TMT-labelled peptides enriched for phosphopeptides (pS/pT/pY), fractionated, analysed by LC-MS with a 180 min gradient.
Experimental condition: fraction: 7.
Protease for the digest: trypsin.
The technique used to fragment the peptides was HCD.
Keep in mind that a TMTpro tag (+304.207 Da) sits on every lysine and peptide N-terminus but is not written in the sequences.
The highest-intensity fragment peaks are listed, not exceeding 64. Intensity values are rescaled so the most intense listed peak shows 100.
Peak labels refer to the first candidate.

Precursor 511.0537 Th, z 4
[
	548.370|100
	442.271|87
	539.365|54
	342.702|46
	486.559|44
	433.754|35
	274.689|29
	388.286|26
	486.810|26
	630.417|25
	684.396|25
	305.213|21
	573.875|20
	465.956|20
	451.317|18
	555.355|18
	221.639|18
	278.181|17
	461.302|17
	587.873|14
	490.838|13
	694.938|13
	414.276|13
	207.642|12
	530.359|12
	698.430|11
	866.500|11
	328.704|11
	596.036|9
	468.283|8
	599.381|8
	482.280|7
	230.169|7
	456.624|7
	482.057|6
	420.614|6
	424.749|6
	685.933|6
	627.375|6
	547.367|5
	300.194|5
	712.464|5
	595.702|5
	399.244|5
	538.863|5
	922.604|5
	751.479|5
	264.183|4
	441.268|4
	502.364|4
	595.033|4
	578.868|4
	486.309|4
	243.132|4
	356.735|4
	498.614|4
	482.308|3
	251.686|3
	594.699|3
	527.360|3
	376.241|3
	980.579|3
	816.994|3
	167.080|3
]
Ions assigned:
- 451.32: y1
- 548.37: y2
- 274.69: y2 2+
- 490.84: y3 2+
- 539.37: y4 2+
- 442.27: b1
- 221.64: b1 2+
- 555.36: b2
- 278.18: b2 2+
- 684.40: b3
- 342.70: b3 2+
- 399.24: b4 2+
- 498.61: b7 3+
- 530.36: y2-H2O
- 573.88: y5-H3PO4 2+
- 630.42: y6-H3PO4 2+
- 694.94: y7-H3PO4 2+
- 751.48: y8-H3PO4 2+
- 866.50: b5-H3PO4
- 433.75: b5-H3PO4 2+
- 482.28: b6-H3PO4 2+
- 698.43: b7-H3PO4 2+
- 414.28: a1
- 527.36: a2
- 486.56: prec-H3PO4 4+
- 243.13: internal LE
- 305.21: cleaved tag
- 486.81: prec-H3PO4 4+ iso1
Interpretation: HLELS[+79.9663]PKPK
Chance of being right: 0.99
Modified residues: phosphorylation on S5
Chemical formula: C72[13C]21H157N16[15N]6O25P
Mass error: -4.8 ppm
Intensity explained: 73%
Bonds covered: 8 of 8
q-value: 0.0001
Observed mass: 2040.186 Da
Order not fixed by the main ion series: none